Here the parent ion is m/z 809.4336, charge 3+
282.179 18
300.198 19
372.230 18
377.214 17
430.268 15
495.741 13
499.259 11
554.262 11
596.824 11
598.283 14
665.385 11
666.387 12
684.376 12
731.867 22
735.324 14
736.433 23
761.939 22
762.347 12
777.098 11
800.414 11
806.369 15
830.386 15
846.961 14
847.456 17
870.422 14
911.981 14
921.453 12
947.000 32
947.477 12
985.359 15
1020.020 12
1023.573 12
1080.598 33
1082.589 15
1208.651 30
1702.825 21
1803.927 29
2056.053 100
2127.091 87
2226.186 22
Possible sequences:
* VTVAYAENGTVLQGSTVAAVYKGK, probability 0.90
Theoretical neutral mass: 2425.2853 Da | Intensity explained: 51% | Observed mass: 2425.279 Da | Order not shown by the fragments: V1-V3, A6-E7, N8-L12, S15-V17, A19-K24
Fragment ions: 2056.053 (y20) | 2127.091 (y21) | 1080.598 (y11) | 947.000 (y19^2) | 1208.651 (y12) | 1803.927 (y18-H2O) | 736.433 (y7) | 282.179 (b3-H2O) | 847.456 (y17^2 M+1) | 846.961 (y17^2) | 1023.573 (y10) | 1020.020 (y20-NH3^2) | 665.385 (y6)

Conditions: Proteins were subjected to digestion with trypsin.